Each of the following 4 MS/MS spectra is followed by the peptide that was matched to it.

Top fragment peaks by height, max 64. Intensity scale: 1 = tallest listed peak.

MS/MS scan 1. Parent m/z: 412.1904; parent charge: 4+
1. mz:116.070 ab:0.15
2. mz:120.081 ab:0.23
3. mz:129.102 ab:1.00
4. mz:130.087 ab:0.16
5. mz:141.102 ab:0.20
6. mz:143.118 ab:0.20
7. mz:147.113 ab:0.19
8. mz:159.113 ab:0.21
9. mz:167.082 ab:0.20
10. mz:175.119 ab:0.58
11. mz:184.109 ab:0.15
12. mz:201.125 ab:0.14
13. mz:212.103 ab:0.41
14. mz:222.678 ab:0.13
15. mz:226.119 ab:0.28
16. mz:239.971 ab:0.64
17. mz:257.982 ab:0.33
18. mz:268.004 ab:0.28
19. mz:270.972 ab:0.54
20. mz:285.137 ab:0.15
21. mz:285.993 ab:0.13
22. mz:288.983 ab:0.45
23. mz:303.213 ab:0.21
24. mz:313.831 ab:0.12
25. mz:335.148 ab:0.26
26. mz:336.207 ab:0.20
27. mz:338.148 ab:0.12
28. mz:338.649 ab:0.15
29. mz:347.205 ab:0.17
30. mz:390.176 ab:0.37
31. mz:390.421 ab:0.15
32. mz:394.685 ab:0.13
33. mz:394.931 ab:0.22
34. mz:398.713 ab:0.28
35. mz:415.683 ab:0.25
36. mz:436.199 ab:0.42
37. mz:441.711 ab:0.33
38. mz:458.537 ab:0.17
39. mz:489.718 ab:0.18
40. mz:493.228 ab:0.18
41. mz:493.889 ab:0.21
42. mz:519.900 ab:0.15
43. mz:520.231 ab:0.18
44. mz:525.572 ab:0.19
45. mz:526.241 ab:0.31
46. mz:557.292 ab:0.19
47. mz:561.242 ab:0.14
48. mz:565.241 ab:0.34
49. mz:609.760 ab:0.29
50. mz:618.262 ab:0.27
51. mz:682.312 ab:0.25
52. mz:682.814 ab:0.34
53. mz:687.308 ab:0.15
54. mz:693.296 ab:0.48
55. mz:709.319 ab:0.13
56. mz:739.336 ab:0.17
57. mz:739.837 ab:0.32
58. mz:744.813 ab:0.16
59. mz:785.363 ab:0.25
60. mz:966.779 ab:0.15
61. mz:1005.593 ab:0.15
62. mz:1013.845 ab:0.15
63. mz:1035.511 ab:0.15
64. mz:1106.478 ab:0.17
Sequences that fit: {"APNKEEFHQETC(cam)R": "99%"}
Modified residues: carbamidomethylation on C12
Calculated mass: 1644.7315 Da
Mass error: +0.6 ppm
Order not fixed by the main ion series: E6-F7
Ions assigned:
1. mz:116.070 ab:0.15 assignment:unknown
2. mz:120.081 ab:0.23 assignment:immonium F
3. mz:129.102 ab:1.00 assignment:unknown
4. mz:130.087 ab:0.16 assignment:unknown
5. mz:141.102 ab:0.20 assignment:a2
6. mz:143.118 ab:0.20 assignment:unknown
7. mz:147.113 ab:0.19 assignment:unknown
8. mz:159.113 ab:0.21 assignment:unknown
9. mz:167.082 ab:0.20 assignment:unknown
10. mz:175.119 ab:0.58 assignment:y1
11. mz:184.109 ab:0.15 assignment:unknown
12. mz:201.125 ab:0.14 assignment:unknown
13. mz:212.103 ab:0.41 assignment:unknown
14. mz:222.678 ab:0.13 assignment:unknown
15. mz:226.119 ab:0.28 assignment:unknown
16. mz:239.971 ab:0.64 assignment:unknown
17. mz:257.982 ab:0.33 assignment:unknown
18. mz:268.004 ab:0.28 assignment:unknown
19. mz:270.972 ab:0.54 assignment:unknown
20. mz:285.137 ab:0.15 assignment:unknown
21. mz:285.993 ab:0.13 assignment:unknown
22. mz:288.983 ab:0.45 assignment:unknown
23. mz:303.213 ab:0.21 assignment:unknown
24. mz:313.831 ab:0.12 assignment:unknown
25. mz:335.148 ab:0.26 assignment:y2
26. mz:336.207 ab:0.20 assignment:unknown
27. mz:338.148 ab:0.12 assignment:y5-H2O++
28. mz:338.649 ab:0.15 assignment:y5-NH3++
29. mz:347.205 ab:0.17 assignment:unknown
30. mz:390.176 ab:0.37 assignment:unknown
31. mz:390.421 ab:0.15 assignment:unknown
32. mz:394.685 ab:0.13 assignment:unknown
33. mz:394.931 ab:0.22 assignment:unknown
34. mz:398.713 ab:0.28 assignment:unknown
35. mz:415.683 ab:0.25 assignment:y6++
36. mz:436.199 ab:0.42 assignment:y3
37. mz:441.711 ab:0.33 assignment:unknown
38. mz:458.537 ab:0.17 assignment:unknown
39. mz:489.718 ab:0.18 assignment:unknown
40. mz:493.228 ab:0.18 assignment:y11+++
41. mz:493.889 ab:0.21 assignment:unknown
42. mz:519.900 ab:0.15 assignment:unknown
43. mz:520.231 ab:0.18 assignment:unknown
44. mz:525.572 ab:0.19 assignment:y12+++
45. mz:526.241 ab:0.31 assignment:unknown
46. mz:557.292 ab:0.19 assignment:unknown
47. mz:561.242 ab:0.14 assignment:unknown
48. mz:565.241 ab:0.34 assignment:y4
49. mz:609.760 ab:0.29 assignment:y9-NH3++
50. mz:618.262 ab:0.27 assignment:y9++
51. mz:682.312 ab:0.25 assignment:y10++
52. mz:682.814 ab:0.34 assignment:y10++ M+1
53. mz:687.308 ab:0.15 assignment:unknown
54. mz:693.296 ab:0.48 assignment:y5
55. mz:709.319 ab:0.13 assignment:unknown
56. mz:739.336 ab:0.17 assignment:y11++
57. mz:739.837 ab:0.32 assignment:unknown
58. mz:744.813 ab:0.16 assignment:unknown
59. mz:785.363 ab:0.25 assignment:unknown
60. mz:966.779 ab:0.15 assignment:unknown
61. mz:1005.593 ab:0.15 assignment:unknown
62. mz:1013.845 ab:0.15 assignment:unknown
63. mz:1035.511 ab:0.15 assignment:unknown
64. mz:1106.478 ab:0.17 assignment:y8

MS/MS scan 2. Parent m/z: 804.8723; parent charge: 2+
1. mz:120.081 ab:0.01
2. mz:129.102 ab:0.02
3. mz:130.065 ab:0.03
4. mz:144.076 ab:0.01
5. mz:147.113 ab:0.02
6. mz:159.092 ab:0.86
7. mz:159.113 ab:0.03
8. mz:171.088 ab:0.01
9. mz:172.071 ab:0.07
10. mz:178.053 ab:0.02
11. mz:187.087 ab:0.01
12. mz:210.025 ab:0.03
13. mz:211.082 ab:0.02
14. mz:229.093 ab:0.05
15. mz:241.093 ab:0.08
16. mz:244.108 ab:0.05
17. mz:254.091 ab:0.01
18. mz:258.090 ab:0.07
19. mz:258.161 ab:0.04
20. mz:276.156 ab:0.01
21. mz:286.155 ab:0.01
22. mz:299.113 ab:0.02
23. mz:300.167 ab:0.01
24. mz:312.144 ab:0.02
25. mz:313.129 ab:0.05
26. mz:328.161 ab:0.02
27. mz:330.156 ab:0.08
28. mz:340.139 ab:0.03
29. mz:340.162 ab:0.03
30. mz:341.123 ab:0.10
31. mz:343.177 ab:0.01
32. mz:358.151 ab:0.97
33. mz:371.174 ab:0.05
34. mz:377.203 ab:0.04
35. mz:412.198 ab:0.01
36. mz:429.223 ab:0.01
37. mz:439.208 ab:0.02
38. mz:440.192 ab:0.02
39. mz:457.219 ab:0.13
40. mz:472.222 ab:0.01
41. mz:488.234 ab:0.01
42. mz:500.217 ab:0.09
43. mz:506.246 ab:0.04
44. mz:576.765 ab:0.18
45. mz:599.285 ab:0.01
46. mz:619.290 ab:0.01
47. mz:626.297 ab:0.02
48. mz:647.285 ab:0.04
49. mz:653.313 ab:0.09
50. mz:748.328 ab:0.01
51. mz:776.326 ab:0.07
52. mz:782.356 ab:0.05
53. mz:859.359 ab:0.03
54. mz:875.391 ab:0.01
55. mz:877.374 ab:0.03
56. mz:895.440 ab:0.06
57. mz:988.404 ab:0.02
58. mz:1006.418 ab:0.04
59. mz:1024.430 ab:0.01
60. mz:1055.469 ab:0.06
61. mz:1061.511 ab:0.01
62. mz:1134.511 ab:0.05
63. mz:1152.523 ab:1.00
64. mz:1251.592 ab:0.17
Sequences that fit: {"NGWVPC(cam)LEFETEK": "99%"}
Modified residues: carbamidomethylation on C6
Calculated mass: 1607.7290 Da
Mass error: +0.7 ppm
Order not fixed by the main ion series: N1-G2
Ions assigned:
1. mz:120.081 ab:0.01 assignment:immonium F
2. mz:129.102 ab:0.02 assignment:y1-H2O
3. mz:130.065 ab:0.03 assignment:unknown
4. mz:144.076 ab:0.01 assignment:a2
5. mz:147.113 ab:0.02 assignment:y1
6. mz:159.092 ab:0.86 assignment:immonium W
7. mz:159.113 ab:0.03 assignment:unknown
8. mz:171.088 ab:0.01 assignment:unknown
9. mz:172.071 ab:0.07 assignment:b2
10. mz:178.053 ab:0.02 assignment:unknown
11. mz:187.087 ab:0.01 assignment:unknown
12. mz:210.025 ab:0.03 assignment:unknown
13. mz:211.082 ab:0.02 assignment:unknown
14. mz:229.093 ab:0.05 assignment:unknown
15. mz:241.093 ab:0.08 assignment:unknown
16. mz:244.108 ab:0.05 assignment:GW internal
17. mz:254.091 ab:0.01 assignment:unknown
18. mz:258.090 ab:0.07 assignment:PC(cam) internal
19. mz:258.161 ab:0.04 assignment:WV-CO internal
20. mz:276.156 ab:0.01 assignment:y2
21. mz:286.155 ab:0.01 assignment:WV internal
22. mz:299.113 ab:0.02 assignment:unknown
23. mz:300.167 ab:0.01 assignment:unknown
24. mz:312.144 ab:0.02 assignment:unknown
25. mz:313.129 ab:0.05 assignment:unknown
26. mz:328.161 ab:0.02 assignment:unknown
27. mz:330.156 ab:0.08 assignment:a3
28. mz:340.139 ab:0.03 assignment:b3-H2O
29. mz:340.162 ab:0.03 assignment:unknown
30. mz:341.123 ab:0.10 assignment:b3-NH3
31. mz:343.177 ab:0.01 assignment:GWV internal
32. mz:358.151 ab:0.97 assignment:b3
33. mz:371.174 ab:0.05 assignment:PC(cam)L internal
34. mz:377.203 ab:0.04 assignment:y3
35. mz:412.198 ab:0.01 assignment:unknown
36. mz:429.223 ab:0.01 assignment:a4
37. mz:439.208 ab:0.02 assignment:b4-H2O
38. mz:440.192 ab:0.02 assignment:b4-NH3
39. mz:457.219 ab:0.13 assignment:b4
40. mz:472.222 ab:0.01 assignment:unknown
41. mz:488.234 ab:0.01 assignment:y4-H2O
42. mz:500.217 ab:0.09 assignment:PC(cam)LE internal
43. mz:506.246 ab:0.04 assignment:y4
44. mz:576.765 ab:0.18 assignment:y9++
45. mz:599.285 ab:0.01 assignment:unknown
46. mz:619.290 ab:0.01 assignment:unknown
47. mz:626.297 ab:0.02 assignment:y10++
48. mz:647.285 ab:0.04 assignment:PC(cam)LEF internal
49. mz:653.313 ab:0.09 assignment:y5
50. mz:748.328 ab:0.01 assignment:unknown
51. mz:776.326 ab:0.07 assignment:PC(cam)LEFE internal
52. mz:782.356 ab:0.05 assignment:y6
53. mz:859.359 ab:0.03 assignment:unknown
54. mz:875.391 ab:0.01 assignment:unknown
55. mz:877.374 ab:0.03 assignment:unknown
56. mz:895.440 ab:0.06 assignment:y7
57. mz:988.404 ab:0.02 assignment:unknown
58. mz:1006.418 ab:0.04 assignment:unknown
59. mz:1024.430 ab:0.01 assignment:unknown
60. mz:1055.469 ab:0.06 assignment:y8
61. mz:1061.511 ab:0.01 assignment:unknown
62. mz:1134.511 ab:0.05 assignment:y9-H2O
63. mz:1152.523 ab:1.00 assignment:y9
64. mz:1251.592 ab:0.17 assignment:y10

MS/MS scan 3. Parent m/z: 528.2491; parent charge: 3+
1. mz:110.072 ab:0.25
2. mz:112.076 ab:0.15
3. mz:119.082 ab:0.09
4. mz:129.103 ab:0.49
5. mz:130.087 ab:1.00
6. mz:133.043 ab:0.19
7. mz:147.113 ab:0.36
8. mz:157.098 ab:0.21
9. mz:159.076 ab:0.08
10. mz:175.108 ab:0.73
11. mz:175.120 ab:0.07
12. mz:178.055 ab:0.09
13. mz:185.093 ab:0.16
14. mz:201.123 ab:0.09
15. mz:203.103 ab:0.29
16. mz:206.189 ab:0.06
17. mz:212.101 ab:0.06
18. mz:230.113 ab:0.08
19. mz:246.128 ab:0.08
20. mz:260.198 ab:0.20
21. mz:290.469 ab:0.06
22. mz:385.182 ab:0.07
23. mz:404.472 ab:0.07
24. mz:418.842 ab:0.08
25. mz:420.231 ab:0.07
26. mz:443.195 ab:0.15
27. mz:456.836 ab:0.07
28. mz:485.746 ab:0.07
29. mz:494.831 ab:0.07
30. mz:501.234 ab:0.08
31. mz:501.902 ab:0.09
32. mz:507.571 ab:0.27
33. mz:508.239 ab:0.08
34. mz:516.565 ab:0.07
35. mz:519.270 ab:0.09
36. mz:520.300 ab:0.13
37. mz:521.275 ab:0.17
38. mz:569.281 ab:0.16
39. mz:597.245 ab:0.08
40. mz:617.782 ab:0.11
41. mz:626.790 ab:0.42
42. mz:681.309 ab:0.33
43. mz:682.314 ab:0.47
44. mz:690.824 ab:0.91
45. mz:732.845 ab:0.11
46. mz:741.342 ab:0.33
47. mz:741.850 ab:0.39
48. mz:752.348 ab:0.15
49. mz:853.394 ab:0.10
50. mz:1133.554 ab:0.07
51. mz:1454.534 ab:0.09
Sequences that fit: {"TTQDRQTAC(cam)TC(cam)LK": "99%"}
Modified residues: carbamidomethylation on C9 and carbamidomethylation on C11
Calculated mass: 1581.7239 Da
Mass error: +1.0 ppm
Order not fixed by the main ion series: R5-Q6
Ions assigned:
1. mz:110.072 ab:0.25 assignment:unknown
2. mz:112.076 ab:0.15 assignment:unknown
3. mz:119.082 ab:0.09 assignment:unknown
4. mz:129.103 ab:0.49 assignment:y1-H2O
5. mz:130.087 ab:1.00 assignment:y1-NH3
6. mz:133.043 ab:0.19 assignment:immonium C(cam)
7. mz:147.113 ab:0.36 assignment:y1
8. mz:157.098 ab:0.21 assignment:unknown
9. mz:159.076 ab:0.08 assignment:unknown
10. mz:175.108 ab:0.73 assignment:a2
11. mz:175.120 ab:0.07 assignment:unknown
12. mz:178.055 ab:0.09 assignment:unknown
13. mz:185.093 ab:0.16 assignment:b2-H2O
14. mz:201.123 ab:0.09 assignment:unknown
15. mz:203.103 ab:0.29 assignment:b2
16. mz:206.189 ab:0.06 assignment:unknown
17. mz:212.101 ab:0.06 assignment:TQ-H2O internal
18. mz:230.113 ab:0.08 assignment:TQ internal
19. mz:246.128 ab:0.08 assignment:unknown
20. mz:260.198 ab:0.20 assignment:y2
21. mz:290.469 ab:0.06 assignment:unknown
22. mz:385.182 ab:0.07 assignment:unknown
23. mz:404.472 ab:0.07 assignment:unknown
24. mz:418.842 ab:0.08 assignment:unknown
25. mz:420.231 ab:0.07 assignment:y3
26. mz:443.195 ab:0.15 assignment:unknown
27. mz:456.836 ab:0.07 assignment:unknown
28. mz:485.746 ab:0.07 assignment:unknown
29. mz:494.831 ab:0.07 assignment:unknown
30. mz:501.234 ab:0.08 assignment:unknown
31. mz:501.902 ab:0.09 assignment:unknown
32. mz:507.571 ab:0.27 assignment:unknown
33. mz:508.239 ab:0.08 assignment:unknown
34. mz:516.565 ab:0.07 assignment:unknown
35. mz:519.270 ab:0.09 assignment:unknown
36. mz:520.300 ab:0.13 assignment:unknown
37. mz:521.275 ab:0.17 assignment:y4
38. mz:569.281 ab:0.16 assignment:y9++
39. mz:597.245 ab:0.08 assignment:unknown
40. mz:617.782 ab:0.11 assignment:unknown
41. mz:626.790 ab:0.42 assignment:y10++
42. mz:681.309 ab:0.33 assignment:y5
43. mz:682.314 ab:0.47 assignment:y11-NH3++
44. mz:690.824 ab:0.91 assignment:y11++
45. mz:732.845 ab:0.11 assignment:unknown
46. mz:741.342 ab:0.33 assignment:y12++
47. mz:741.850 ab:0.39 assignment:y12++ M+1
48. mz:752.348 ab:0.15 assignment:y6
49. mz:853.394 ab:0.10 assignment:y7
50. mz:1133.554 ab:0.07 assignment:unknown
51. mz:1454.534 ab:0.09 assignment:unknown

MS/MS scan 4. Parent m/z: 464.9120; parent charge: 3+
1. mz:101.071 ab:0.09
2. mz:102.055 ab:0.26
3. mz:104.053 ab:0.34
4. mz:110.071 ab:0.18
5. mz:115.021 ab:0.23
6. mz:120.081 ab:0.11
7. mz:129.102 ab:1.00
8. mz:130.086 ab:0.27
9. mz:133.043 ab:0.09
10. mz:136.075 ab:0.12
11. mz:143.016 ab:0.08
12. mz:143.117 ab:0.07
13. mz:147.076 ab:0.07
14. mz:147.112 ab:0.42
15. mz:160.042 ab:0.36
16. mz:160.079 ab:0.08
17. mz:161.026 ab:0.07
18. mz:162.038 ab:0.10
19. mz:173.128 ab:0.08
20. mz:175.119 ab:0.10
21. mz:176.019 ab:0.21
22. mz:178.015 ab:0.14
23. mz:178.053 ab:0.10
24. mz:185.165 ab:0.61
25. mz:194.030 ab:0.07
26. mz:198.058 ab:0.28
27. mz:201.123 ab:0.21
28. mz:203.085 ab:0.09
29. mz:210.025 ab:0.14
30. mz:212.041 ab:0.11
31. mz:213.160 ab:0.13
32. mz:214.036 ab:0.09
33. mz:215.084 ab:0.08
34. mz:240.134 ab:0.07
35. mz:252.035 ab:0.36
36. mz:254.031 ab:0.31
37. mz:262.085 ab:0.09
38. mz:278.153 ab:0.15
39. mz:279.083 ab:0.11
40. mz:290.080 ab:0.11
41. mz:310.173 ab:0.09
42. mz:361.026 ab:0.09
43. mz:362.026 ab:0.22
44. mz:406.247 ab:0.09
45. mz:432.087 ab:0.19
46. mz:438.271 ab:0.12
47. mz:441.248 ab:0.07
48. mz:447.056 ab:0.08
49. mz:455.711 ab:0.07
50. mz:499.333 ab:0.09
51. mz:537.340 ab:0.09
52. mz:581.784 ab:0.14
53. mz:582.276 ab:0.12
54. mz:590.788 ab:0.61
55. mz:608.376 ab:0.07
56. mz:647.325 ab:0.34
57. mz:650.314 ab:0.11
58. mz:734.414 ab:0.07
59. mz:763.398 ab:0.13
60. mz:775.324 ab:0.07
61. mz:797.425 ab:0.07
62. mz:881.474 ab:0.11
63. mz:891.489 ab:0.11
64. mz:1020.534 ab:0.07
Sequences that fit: {"VLC(cam)EKLEDKMK": "99%"}
Modified residues: carbamidomethylation on C3
Calculated mass: 1391.7153 Da
Mass error: -0.8 ppm
Order not fixed by the main ion series: E7-D8
Ions assigned:
1. mz:101.071 ab:0.09 assignment:unknown
2. mz:102.055 ab:0.26 assignment:immonium E
3. mz:104.053 ab:0.34 assignment:immonium M
4. mz:110.071 ab:0.18 assignment:unknown
5. mz:115.021 ab:0.23 assignment:unknown
6. mz:120.081 ab:0.11 assignment:unknown
7. mz:129.102 ab:1.00 assignment:y1-H2O
8. mz:130.086 ab:0.27 assignment:y1-NH3
9. mz:133.043 ab:0.09 assignment:immonium C(cam)
10. mz:136.075 ab:0.12 assignment:unknown
11. mz:143.016 ab:0.08 assignment:unknown
12. mz:143.117 ab:0.07 assignment:unknown
13. mz:147.076 ab:0.07 assignment:unknown
14. mz:147.112 ab:0.42 assignment:y1
15. mz:160.042 ab:0.36 assignment:unknown
16. mz:160.079 ab:0.08 assignment:unknown
17. mz:161.026 ab:0.07 assignment:unknown
18. mz:162.038 ab:0.10 assignment:unknown
19. mz:173.128 ab:0.08 assignment:unknown
20. mz:175.119 ab:0.10 assignment:unknown
21. mz:176.019 ab:0.21 assignment:unknown
22. mz:178.015 ab:0.14 assignment:unknown
23. mz:178.053 ab:0.10 assignment:unknown
24. mz:185.165 ab:0.61 assignment:a2
25. mz:194.030 ab:0.07 assignment:unknown
26. mz:198.058 ab:0.28 assignment:unknown
27. mz:201.123 ab:0.21 assignment:unknown
28. mz:203.085 ab:0.09 assignment:unknown
29. mz:210.025 ab:0.14 assignment:unknown
30. mz:212.041 ab:0.11 assignment:unknown
31. mz:213.160 ab:0.13 assignment:b2
32. mz:214.036 ab:0.09 assignment:unknown
33. mz:215.084 ab:0.08 assignment:unknown
34. mz:240.134 ab:0.07 assignment:unknown
35. mz:252.035 ab:0.36 assignment:unknown
36. mz:254.031 ab:0.31 assignment:unknown
37. mz:262.085 ab:0.09 assignment:unknown
38. mz:278.153 ab:0.15 assignment:y2
39. mz:279.083 ab:0.11 assignment:unknown
40. mz:290.080 ab:0.11 assignment:unknown
41. mz:310.173 ab:0.09 assignment:unknown
42. mz:361.026 ab:0.09 assignment:unknown
43. mz:362.026 ab:0.22 assignment:unknown
44. mz:406.247 ab:0.09 assignment:y3
45. mz:432.087 ab:0.19 assignment:unknown
46. mz:438.271 ab:0.12 assignment:unknown
47. mz:441.248 ab:0.07 assignment:unknown
48. mz:447.056 ab:0.08 assignment:unknown
49. mz:455.711 ab:0.07 assignment:unknown
50. mz:499.333 ab:0.09 assignment:unknown
51. mz:537.340 ab:0.09 assignment:unknown
52. mz:581.784 ab:0.14 assignment:y9-H2O++
53. mz:582.276 ab:0.12 assignment:y9-NH3++
54. mz:590.788 ab:0.61 assignment:y9++
55. mz:608.376 ab:0.07 assignment:unknown
56. mz:647.325 ab:0.34 assignment:y10++
57. mz:650.314 ab:0.11 assignment:y5
58. mz:734.414 ab:0.07 assignment:unknown
59. mz:763.398 ab:0.13 assignment:y6
60. mz:775.324 ab:0.07 assignment:unknown
61. mz:797.425 ab:0.07 assignment:unknown
62. mz:881.474 ab:0.11 assignment:unknown
63. mz:891.489 ab:0.11 assignment:y7
64. mz:1020.534 ab:0.07 assignment:y8

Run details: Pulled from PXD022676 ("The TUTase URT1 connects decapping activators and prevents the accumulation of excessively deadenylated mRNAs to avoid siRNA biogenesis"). Species: Nicotiana tabacum. The experiment used Q Exactive as its mass spectrometer.